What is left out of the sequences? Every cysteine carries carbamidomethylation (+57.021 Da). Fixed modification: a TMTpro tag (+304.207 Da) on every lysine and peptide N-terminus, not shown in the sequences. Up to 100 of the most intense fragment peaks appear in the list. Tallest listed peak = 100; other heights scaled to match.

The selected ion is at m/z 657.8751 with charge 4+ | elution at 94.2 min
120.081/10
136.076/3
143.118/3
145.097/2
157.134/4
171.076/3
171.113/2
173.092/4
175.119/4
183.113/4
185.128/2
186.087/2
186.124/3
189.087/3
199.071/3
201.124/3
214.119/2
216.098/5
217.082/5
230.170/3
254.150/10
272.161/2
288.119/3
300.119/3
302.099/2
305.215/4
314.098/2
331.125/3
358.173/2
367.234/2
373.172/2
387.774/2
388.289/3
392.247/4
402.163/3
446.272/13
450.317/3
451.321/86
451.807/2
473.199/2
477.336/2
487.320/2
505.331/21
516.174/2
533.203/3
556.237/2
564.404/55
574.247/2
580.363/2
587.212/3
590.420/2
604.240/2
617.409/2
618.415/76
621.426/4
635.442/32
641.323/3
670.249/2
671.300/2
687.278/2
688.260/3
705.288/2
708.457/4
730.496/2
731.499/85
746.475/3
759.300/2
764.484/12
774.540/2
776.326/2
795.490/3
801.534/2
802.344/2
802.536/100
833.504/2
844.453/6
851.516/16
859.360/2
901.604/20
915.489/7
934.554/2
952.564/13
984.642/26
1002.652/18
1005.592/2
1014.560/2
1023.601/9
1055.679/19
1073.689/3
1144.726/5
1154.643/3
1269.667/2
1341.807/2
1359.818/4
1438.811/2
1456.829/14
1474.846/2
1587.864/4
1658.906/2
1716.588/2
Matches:
1) SIILAVTAANTDMATSEALK	0.99
Elemental formula: C102[13C]14H200N24[15N]4O37S
Monoisotopic mass: 2627.4701 Da
Error: +0.5 ppm
Explained intensity: 84%
Bond coverage: 18 of 19
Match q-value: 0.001
From protein: Dynamin-1-like protein (Dnm1l, O35303)
Residues: 192-211
Taxon: Rattus norvegicus
Order taken from the database: N10-T11
Peak assignments:
y1 451.321
y2 564.404
y3 635.442
y4 764.484
y5 851.516
y6 952.564
y7 1023.601
y8 1154.643
y9 1269.667
b1 392.247
b2 505.331
b3 618.415
b4 731.499
b5 802.536
b6 901.604
b7 1002.652
b8 1073.689
b9 1144.726
b11 1359.818
b12 1474.846
y4-H2O 746.475
y5-H2O 833.504
y6-H2O 934.554
y7-H2O 1005.592
b2-H2O 487.320
b7-H2O 984.642
b8-H2O 1055.679
b11-H2O 1341.807
b12-H2O 1456.829
b13-H2O 1587.864
b14-H2O 1658.906
a2 477.336
a3 590.420
a5 774.540
int AV-CO 143.118
int TA-CO 145.097
int LA-CO 157.134
int TS-H2O 171.076
int AV 171.113
int TA 173.092
int VT-H2O 183.113
int LA 185.128
int AN 186.087
int TS 189.087
int TD-H2O 199.071
int VT 201.124
int NT 216.098
int TD 217.082
int AVT-H2O 254.150
int AVT 272.161
int SEA 288.119
int NTD 331.125
int TAAN 358.173
int ANTD 402.163
cleaved tag 305.215

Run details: The sample derives from Rattus norvegicus. The sample: material: hippocampus; time: young adult (8 weeks old at start); tmt mix: ethanol gavage and water gavage rats; fraction: 13. Enzyme: trypsin. Instrument used: Q Exactive HF.